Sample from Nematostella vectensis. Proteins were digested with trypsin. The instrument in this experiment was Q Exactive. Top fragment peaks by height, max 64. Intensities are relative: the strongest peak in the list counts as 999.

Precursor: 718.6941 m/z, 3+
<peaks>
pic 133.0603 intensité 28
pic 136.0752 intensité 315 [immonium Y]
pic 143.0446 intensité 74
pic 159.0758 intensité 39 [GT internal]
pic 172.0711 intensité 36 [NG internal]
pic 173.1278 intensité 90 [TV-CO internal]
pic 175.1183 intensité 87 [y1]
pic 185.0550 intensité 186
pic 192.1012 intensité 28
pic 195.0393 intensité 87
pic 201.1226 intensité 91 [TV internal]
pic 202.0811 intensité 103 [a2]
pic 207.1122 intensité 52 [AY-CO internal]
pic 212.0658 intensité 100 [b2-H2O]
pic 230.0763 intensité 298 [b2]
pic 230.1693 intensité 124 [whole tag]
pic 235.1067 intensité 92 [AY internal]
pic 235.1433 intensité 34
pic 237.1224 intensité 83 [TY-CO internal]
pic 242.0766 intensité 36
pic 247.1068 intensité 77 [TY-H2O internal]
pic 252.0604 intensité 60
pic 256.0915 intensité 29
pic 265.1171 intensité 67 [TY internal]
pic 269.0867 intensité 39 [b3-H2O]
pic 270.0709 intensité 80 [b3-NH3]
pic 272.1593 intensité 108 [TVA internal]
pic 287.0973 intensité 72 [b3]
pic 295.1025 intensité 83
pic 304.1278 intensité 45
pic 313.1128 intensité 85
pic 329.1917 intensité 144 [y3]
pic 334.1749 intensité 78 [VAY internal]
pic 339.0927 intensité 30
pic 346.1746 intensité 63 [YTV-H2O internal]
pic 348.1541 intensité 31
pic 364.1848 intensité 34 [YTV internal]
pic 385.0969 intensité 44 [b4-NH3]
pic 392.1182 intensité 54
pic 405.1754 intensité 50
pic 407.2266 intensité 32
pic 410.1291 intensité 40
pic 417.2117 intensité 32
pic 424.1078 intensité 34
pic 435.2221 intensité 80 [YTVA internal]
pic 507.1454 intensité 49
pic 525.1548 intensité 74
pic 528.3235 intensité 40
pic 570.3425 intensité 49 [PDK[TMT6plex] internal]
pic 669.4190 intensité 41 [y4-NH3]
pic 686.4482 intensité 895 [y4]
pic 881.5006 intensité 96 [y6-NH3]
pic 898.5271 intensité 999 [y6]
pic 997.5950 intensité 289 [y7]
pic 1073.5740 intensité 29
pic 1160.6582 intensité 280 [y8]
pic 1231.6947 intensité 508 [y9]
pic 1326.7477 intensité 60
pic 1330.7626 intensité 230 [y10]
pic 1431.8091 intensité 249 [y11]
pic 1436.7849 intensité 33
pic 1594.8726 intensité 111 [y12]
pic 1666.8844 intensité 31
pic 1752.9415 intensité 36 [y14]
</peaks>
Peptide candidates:
- DNGDGTYTVAYVPDK[TMT6plex]PGR: near certain
Mods: a TMT 6/10/11-plex tag on K15
Molecular formula: C91[13C]4H145N24[15N]O32
Bonds covered: 13 of 17
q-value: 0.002
Observed mass: 2153.060 Da
Stretches of unproven order: D1-N2, G5-T6, P13-D14, P16-G17